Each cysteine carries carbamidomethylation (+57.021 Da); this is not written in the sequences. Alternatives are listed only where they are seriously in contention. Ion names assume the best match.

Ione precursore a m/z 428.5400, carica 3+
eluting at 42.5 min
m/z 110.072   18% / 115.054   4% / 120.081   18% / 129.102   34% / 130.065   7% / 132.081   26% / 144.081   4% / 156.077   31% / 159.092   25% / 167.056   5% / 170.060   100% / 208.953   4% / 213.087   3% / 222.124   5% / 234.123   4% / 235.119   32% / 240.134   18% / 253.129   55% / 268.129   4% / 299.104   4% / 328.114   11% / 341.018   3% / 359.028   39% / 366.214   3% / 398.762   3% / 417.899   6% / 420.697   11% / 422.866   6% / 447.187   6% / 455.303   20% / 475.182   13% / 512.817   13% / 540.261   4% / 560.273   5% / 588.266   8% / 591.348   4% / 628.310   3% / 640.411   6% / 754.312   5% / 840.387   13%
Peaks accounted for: 156.077 -> y1 +H, 253.129 -> y2 +P, 366.214 -> y3 +I, 628.310 -> y5 +DF, 840.387 -> y7 +PD, 420.697 -> y7^2, 235.119 -> y2-H2O, 540.261 -> y9-H2O^2, 754.312 -> b6-NH3, 422.866 -> precursor-NH3^3, 328.114 -> internal PDD, 475.182 -> internal PDDF, 588.266 -> internal PDDFI, 110.072 -> imm H, 120.081 -> imm F, 159.092 -> imm W
Putative IDs:
* WEKPDDFIPH (confident, 99%)
Calculated monoisotopic mass: 1282.5982 Da
Mass error: -0.1 ppm
Share of listed intensity explained: 44%
From protein: WW domain-binding protein 4 (WBP4, O75554)
Protein positions: 191-200
Species: Homo sapiens
Order not shown by the fragments: W1-K3, P4-D5, D6-F7

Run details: The sample material stems from Homo sapiens. Acquired with HCD fragmentation.